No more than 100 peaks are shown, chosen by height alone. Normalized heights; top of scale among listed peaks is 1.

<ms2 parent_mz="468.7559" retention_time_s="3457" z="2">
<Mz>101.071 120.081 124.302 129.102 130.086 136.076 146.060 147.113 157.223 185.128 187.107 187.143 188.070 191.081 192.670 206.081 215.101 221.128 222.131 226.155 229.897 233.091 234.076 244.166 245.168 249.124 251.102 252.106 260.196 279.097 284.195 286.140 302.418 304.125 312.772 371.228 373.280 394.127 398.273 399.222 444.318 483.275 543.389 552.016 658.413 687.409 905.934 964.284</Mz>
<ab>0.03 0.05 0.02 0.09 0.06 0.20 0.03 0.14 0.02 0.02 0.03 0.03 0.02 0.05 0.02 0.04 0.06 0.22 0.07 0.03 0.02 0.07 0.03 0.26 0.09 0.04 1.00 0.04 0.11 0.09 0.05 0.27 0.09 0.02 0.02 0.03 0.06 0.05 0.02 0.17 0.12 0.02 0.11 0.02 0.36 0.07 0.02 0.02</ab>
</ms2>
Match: DYDVALIK
Est. probability: 99%
Monoisotopic mass: 935.4964 Da; Intensity explained: 68%; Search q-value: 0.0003; Protein: Complement factor B (CFB, P00751); Organism: Homo sapiens; Order not shown by the fragments: D1-Y2
Identified fragments:
147.113 y1
260.196 y2
373.280 y3
444.318 y4
543.389 y5
658.413 y6
279.097 b2
394.127 b3
129.102 y1-H2O
130.086 y1-NH3
251.102 a2
185.128 internal AL
187.107 internal DV-CO
215.101 internal DV
284.195 internal VAL
286.140 internal DVA
399.222 internal DVAL
136.076 imm(Y)
252.106 a2 iso1

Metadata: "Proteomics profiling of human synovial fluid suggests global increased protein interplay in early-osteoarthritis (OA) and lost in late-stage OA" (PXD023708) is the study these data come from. Organism of origin: Homo sapiens. Sample details: material: synovial fluid; clinical group: knee osteoarthritis. The peptides result from digestion with trypsin. Mass spectrometer Q Exactive HF-X, fragmentation HCD.